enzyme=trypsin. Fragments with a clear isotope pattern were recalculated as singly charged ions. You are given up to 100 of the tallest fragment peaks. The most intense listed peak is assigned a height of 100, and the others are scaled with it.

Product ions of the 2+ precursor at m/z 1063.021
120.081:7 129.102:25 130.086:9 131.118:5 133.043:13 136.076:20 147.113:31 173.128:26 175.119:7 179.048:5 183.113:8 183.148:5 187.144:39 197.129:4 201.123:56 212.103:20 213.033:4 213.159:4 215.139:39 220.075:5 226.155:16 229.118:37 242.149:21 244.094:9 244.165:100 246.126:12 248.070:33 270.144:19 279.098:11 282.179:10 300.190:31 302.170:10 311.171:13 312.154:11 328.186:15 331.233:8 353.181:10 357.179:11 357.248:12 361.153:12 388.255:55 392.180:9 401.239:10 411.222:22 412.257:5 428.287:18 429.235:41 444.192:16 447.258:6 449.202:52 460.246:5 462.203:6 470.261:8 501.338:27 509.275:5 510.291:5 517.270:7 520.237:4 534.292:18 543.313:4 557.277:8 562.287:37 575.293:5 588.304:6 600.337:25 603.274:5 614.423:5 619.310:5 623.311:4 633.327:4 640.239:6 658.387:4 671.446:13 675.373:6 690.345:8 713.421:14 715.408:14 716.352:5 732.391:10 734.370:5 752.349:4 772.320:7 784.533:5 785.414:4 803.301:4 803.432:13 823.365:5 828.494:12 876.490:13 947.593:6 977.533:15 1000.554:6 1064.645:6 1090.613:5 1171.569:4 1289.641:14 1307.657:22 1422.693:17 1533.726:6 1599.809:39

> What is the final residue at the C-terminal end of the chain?
K, lysine.

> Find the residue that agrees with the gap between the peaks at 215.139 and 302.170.
The distance between the peaks is 87.031, which fits the residue mass of serine (S), 87.032.

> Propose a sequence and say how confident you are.
TLSC(cam)LQDGC(cam)LTYLGDALPK - 99%

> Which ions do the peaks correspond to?
y1-H2O+ at 129.102, y1-NH3+ at 130.086, C(cam) immonium at 133.043, Y immonium at 136.076, y1+ at 147.113, a2+ at 187.144, b2-H2O+ at 197.129, b2+ at 215.139, y2-H2O+ at 226.155, internal GDA at 244.094, y2+ at 244.165, internal ALP at 282.179, b3+ at 302.170, internal LQD at 357.179, y3+ at 357.248, internal LSC(cam) at 361.153, y4+ at 428.287, b4-H2O+ at 444.192, internal YLGD at 449.202, b4+ at 462.203, y5+ at 543.313, b5-H2O+ at 557.277, b5+ at 575.293, y6+ at 600.337, y7+ at 713.421, y8+ at 876.490, y9+ at 977.533, y10+ at 1090.613, y12-H2O+ at 1289.641, y12+ at 1307.657, y13+ at 1422.693, y14-NH3+ at 1533.726

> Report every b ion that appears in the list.
b2, b3, b4 and b5.

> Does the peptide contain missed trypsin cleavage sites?
No site was missed.